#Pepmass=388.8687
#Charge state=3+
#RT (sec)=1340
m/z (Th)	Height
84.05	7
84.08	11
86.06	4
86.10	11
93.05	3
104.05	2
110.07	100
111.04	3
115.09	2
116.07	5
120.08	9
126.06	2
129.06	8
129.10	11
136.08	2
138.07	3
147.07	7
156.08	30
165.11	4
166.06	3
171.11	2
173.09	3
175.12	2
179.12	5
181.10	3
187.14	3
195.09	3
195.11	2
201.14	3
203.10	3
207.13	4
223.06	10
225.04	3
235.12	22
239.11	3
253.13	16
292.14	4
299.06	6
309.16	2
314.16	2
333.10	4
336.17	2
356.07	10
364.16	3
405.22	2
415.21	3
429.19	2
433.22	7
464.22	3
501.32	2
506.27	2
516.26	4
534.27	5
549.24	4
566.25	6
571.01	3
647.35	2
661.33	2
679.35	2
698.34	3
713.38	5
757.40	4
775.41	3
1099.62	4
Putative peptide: HPPTHTLQPH
Posterior probability: 0.90
Could also be: PPTHTLQPHH [0.10]
Another sequence also explains some of the peaks.
Modified residues: none | Molecular formula: C52H77N17O14 | Error: +0.6 ppm | Explained intensity: 55% | Cleavages seen: 5 of 9
Peaks accounted for for the leading candidate: 84.05 -> immonium Q-17 | 86.10 -> immonium L/I | 110.07 -> immonium H | 138.07 -> y1-18 | 156.08 -> y1 | 195.11 -> PP internal | 207.13 -> a2 | 235.12 -> b2 | 239.11 -> TH internal | 253.13 -> y2 | 314.16 -> b3-18 | 336.17 -> b6^2 | 364.16 -> y3-17 | 405.22 -> a4 | 415.21 -> b4-18 | 433.22 -> b4 | 534.27 -> PPTHT internal | 647.35 -> PPTHTL internal

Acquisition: Sample: Homo sapiens. Experimental condition: material: tooth enamel (archaeological remains). Undigested sample; no protease applied. Analysis was carried out on Q Exactive.